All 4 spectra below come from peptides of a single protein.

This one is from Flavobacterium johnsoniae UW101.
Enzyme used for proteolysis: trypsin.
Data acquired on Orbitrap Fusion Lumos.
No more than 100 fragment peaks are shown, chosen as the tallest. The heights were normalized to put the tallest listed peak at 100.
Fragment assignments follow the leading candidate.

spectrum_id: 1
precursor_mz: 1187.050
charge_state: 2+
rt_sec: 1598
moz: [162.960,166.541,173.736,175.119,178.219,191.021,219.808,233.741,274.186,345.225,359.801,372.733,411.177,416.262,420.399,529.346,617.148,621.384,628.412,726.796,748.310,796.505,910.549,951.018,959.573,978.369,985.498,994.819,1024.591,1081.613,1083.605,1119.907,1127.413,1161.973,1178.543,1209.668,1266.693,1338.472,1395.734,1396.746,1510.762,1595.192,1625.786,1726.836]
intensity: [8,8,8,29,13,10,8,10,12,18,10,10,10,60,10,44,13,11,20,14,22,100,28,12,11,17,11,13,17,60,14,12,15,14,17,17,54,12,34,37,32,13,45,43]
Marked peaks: 175.119 = y1+, 274.186 = y2+, 345.225 = y3+, 416.262 = y4+, 529.346 = y5+, 628.412 = y6+, 796.505 = y8+, 910.549 = y9+, 1024.591 = y10+, 1081.613 = y11+, 1209.668 = y12+, 1266.693 = y13+, 1395.734 = y14+, 1510.762 = y15+, 1625.786 = y16+, 1726.836 = y17+, 748.310 = b7+, 978.369 = b9+, 1178.543 = parent-NH3++, 1396.746 = y14+ 13C
Possible peptides: {"SSDDNKTDDEGQGNNPAVIAAVR": "very strong, 99%"}

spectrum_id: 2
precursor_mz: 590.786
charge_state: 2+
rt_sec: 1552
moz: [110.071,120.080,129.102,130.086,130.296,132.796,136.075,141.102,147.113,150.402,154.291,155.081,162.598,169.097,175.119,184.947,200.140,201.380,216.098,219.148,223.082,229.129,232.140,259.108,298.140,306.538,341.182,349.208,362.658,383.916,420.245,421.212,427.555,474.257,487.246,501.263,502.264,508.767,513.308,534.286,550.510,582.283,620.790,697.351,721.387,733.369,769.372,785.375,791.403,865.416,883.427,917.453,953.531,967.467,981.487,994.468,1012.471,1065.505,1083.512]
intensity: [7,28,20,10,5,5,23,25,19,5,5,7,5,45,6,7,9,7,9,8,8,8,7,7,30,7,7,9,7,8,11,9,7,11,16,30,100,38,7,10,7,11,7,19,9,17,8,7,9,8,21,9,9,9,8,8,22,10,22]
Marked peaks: 147.113 = y1+, 349.208 = y3+, 420.245 = y4+, 534.286 = y5+, 697.351 = y6+, 883.427 = y7+, 1012.471 = y8+, 1083.512 = y9+, 169.097 = b2+, 298.140 = b3+, 129.102 = y1-H2O+, 130.086 = y1-NH3+, 865.416 = y7-H2O+, 994.468 = y8-H2O+, 1065.505 = y9-H2O+, 141.102 = a2+, 136.075 = Imm-Y
Possible peptides: {"PAEWYNATTK": "very strong, 99%"}

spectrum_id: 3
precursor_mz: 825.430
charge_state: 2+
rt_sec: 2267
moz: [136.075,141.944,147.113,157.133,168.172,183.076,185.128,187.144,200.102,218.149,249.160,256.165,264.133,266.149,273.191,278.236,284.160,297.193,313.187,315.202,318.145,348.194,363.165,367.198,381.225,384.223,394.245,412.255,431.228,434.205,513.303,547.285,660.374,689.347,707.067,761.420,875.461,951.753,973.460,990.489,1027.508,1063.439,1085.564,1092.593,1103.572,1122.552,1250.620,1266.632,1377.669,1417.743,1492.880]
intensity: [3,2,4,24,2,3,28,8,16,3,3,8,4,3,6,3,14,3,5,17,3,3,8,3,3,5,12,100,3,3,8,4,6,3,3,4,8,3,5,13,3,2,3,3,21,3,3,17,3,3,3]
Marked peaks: 147.113 = y1+, 218.149 = y2+, 315.202 = y3+, 412.255 = y4+, 513.303 = y5+, 761.420 = y7+, 875.461 = y8+, 1103.572 = y10+, 1266.632 = y11+, 185.128 = b2+, 256.165 = b3+, 384.223 = b4+, 547.285 = b5+, 660.374 = b6+, 990.489 = b9+, 297.193 = y3-H2O+, 394.245 = y4-H2O+, 1085.564 = y10-H2O+, 1377.669 = y12-NH3+, 367.198 = b4-NH3+, 973.460 = b9-NH3+, 157.133 = a2+, 200.102 = int(AQ), 266.149 = int(PPA), 313.187 = int(LAQ), 363.165 = int(AQY), 136.075 = Imm-Y
Possible peptides: {"ALAQYLDNTFTPPAK": "very strong, 99%"}

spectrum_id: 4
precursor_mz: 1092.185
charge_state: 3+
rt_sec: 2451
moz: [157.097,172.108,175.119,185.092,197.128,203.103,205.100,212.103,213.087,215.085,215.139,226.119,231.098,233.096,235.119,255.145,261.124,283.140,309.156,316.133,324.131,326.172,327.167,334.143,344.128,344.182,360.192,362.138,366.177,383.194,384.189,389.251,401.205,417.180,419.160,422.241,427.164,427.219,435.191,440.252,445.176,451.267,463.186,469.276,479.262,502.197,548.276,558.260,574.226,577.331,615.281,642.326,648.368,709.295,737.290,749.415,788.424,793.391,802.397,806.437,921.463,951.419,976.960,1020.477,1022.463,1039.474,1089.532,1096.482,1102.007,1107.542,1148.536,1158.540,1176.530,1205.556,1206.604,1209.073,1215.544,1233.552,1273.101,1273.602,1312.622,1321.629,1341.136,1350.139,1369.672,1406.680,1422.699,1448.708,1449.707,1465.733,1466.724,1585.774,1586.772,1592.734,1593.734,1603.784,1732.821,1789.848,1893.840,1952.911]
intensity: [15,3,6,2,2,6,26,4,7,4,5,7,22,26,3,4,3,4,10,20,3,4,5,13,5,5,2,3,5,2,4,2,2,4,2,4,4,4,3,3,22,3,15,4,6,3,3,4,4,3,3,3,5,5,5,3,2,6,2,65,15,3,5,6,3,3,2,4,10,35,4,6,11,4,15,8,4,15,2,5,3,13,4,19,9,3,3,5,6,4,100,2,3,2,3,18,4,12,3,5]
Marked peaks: 175.119 = y1+, 389.251 = y3+, 577.331 = y5+, 648.368 = y6+, 749.415 = y7+, 806.437 = y8+, 921.463 = y9+, 1107.542 = y10+, 1206.604 = y11+, 1369.672 = y12+, 1466.724 = y13+, 1603.784 = y14+, 802.397 = y14++, 1732.821 = y15+, 1789.848 = y16+, 1952.911 = y17+, 976.960 = y17++, 1020.477 = y18++, 1102.007 = y19++, 1158.540 = y20++, 1209.073 = y21++, 1273.101 = y23++, 1321.629 = y24++, 1350.139 = y25++, 1406.680 = y26++, 233.096 = b2+, 334.143 = b3+, 463.186 = b4+, 788.424 = y8-H2O+, 1089.532 = y10-H2O+, 1448.708 = y13-H2O+, 1449.707 = y13-NH3+, 1585.774 = y14-H2O+, 1586.772 = y14-NH3+, 793.391 = y14-H2O++, 1312.622 = y24-H2O++, 1341.136 = y25-H2O++, 215.085 = b2-H2O+, 316.133 = b3-H2O+, 445.176 = b4-H2O+, 558.260 = b5-H2O+, 615.281 = b6-H2O+, 205.100 = a2+, 435.191 = a4+, 197.128 = int(TI-H2O), 203.103 = int(TE-CO), 212.103 = int(GPG), 213.087 = int(TE-H2O), 215.139 = int(TI), 226.119 = int(PGA), 231.098 = int(TE), 235.119 = int(HP), 261.124 = int(PY), 283.140 = int(GPGA), 324.131 = int(GEH), 326.172 = int(TEI-H2O), 327.167 = int(PGAT), 344.128 = int(MTE-H2O), 344.182 = int(TEI), 360.192 = int(PYV), 362.138 = int(MTE), 401.205 = int(TEIG), 440.252 = int(PGATI), 1273.602 = y23++ 13C
Possible peptides: {"TMTEIGPGATIYSYGEHPYVWN[Deamidated]GTASTLTR": "very strong, 99%"}

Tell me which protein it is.
Hypothetical lipoprotein (Fjoh_3180, A5FF18).

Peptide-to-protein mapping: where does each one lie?
SSDDNKTDDEGQGNNPAVIAAVR (26-48), TMTEIGPGATIYSYGEHPYVWNGTASTLTR (73-102), ALAQYLDNTFTPPAK (307-321), PAEWYNATTK (322-331).

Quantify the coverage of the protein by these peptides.
78 of 407 residues; coverage 19%.